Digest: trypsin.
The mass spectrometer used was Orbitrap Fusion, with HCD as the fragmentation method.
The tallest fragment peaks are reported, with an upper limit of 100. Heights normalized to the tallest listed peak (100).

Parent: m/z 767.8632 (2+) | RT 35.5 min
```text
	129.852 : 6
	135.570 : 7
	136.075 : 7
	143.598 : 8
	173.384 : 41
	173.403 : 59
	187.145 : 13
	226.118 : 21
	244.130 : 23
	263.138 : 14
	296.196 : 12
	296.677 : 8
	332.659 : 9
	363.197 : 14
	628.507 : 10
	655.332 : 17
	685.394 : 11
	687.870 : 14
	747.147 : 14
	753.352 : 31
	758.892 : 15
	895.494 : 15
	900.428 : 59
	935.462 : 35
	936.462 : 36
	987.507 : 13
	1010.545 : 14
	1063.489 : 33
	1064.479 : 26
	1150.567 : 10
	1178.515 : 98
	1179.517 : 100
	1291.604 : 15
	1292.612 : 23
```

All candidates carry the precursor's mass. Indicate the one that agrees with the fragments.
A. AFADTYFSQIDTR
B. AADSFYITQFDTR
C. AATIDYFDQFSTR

Choice C, AATIDYFDQFSTR.

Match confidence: 0.99
Peak labels:
| m/z | ion |
|---|---|
| 1179.517 | y9 isotope |
| 1178.515 | y9 |
| 900.428 | y7 |
| 1063.489 | y8 |
| 753.352 | y6 |
| 1292.612 | y10 isotope |
| 244.130 | b3 |
| 226.118 | b3-H2O |
| 1291.604 | y10 |
| 363.197 | y3 |
| 136.075 | imm. Y |